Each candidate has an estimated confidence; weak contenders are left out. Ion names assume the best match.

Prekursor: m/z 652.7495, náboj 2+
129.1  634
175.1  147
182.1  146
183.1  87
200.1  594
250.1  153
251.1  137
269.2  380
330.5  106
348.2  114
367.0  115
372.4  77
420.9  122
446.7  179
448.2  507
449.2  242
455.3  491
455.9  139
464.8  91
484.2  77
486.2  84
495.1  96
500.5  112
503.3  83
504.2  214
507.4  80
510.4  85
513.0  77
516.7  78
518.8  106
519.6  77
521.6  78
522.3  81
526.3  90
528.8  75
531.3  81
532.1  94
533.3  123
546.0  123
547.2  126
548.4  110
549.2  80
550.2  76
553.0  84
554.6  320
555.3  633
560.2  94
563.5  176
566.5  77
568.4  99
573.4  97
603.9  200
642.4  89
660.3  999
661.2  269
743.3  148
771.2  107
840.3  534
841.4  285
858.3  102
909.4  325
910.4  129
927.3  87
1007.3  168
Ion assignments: 175.1 y1 | 448.2 y4 | 660.3 y6 | 200.1 b2 | 367.0 b3 | 743.3 y7-H3PO4 | 372.4 y7-H3PO4²⁺ | 840.3 y8-H3PO4 | 1007.3 y9-H3PO4 | 504.2 y9-H3PO4²⁺ | 568.4 y10-H3PO4²⁺ | 182.1 b2-H2O | 269.2 b3-H3PO4 | 547.2 b5-H3PO4 | 516.7 b10-H3PO4²⁺ | 603.9 p-H3PO4²⁺ | 661.2 y6+i
Proposed peptides: {"AKS[+79.9663]PT[+79.9663]PDGSER": 0.99}
Error: -0.2 ppm
Explained intensity: 41%
Backbone bonds with an ion: 5 of 10
Protein: YTH domain-containing protein 1 (Ythdc1, E9Q5K9)
Position in protein: 144-154
Residues the ladder does not order: A1-K2, P4-T5, P6-D7, G8-E10

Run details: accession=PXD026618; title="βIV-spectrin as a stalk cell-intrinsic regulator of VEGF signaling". Organism(s): Mus musculus. Sample details: material: endothelial cells; extract: phosphopeptide enrichment, TiO2. Acquisition instrument: Orbitrap Fusion Lumos. Fragments were measured at unit resolution, so match them within 0.5 m/z.